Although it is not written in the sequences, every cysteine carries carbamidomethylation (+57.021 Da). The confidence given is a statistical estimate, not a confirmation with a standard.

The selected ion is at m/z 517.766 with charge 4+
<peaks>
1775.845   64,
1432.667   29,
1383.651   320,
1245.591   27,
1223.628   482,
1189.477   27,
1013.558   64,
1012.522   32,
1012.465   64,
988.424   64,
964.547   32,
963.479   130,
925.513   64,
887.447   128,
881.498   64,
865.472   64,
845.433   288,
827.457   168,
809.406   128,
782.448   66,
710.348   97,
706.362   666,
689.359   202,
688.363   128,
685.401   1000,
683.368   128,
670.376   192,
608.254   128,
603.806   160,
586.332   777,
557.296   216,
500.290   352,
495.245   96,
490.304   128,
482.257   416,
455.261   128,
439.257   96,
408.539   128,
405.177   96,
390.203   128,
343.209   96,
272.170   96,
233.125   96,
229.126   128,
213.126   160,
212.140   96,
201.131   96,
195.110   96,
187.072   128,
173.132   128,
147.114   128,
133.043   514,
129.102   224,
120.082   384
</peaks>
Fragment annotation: 147.114 (y1), 706.362 (y6), 482.257 (y9^2+), 1223.628 (y11), 408.539 (y11^3+), 1383.651 (y12), 586.332 (b5), 685.401 (b6), 343.209 (b6^2+), 845.433 (b7), 129.102 (y1-H2O), 688.363 (y6-H2O), 603.806 (y11-NH3^2+), 405.177 (int PYSG), 120.082 (imm. F), 133.043 (imm. C(cam))
Possible sequences:
1. KPVNFVCPYSGIPTHHSK (confidence 90%)
PTMs: only the fixed ones
Calculated mass: 2067.0360 Da
Backbone bonds with an ion: 6 of 17
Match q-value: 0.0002
Neutral mass: 2067.035 Da
Residues the ladder does not order: K1-F5, P8-Y9, S10-I12, P13-S17

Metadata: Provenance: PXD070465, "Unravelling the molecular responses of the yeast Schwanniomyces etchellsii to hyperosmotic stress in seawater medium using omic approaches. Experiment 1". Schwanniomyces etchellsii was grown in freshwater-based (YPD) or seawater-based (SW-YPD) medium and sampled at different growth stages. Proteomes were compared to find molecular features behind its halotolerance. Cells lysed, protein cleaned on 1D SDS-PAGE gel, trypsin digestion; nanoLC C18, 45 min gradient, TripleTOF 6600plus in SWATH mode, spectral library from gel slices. Conditions of this sample: organism: Schwanniomyces etchellsii; strain: CECT 11406; material: yeast cells. The peptides come from proteins digested with trypsin. Which instrument? TripleTOF 6600+.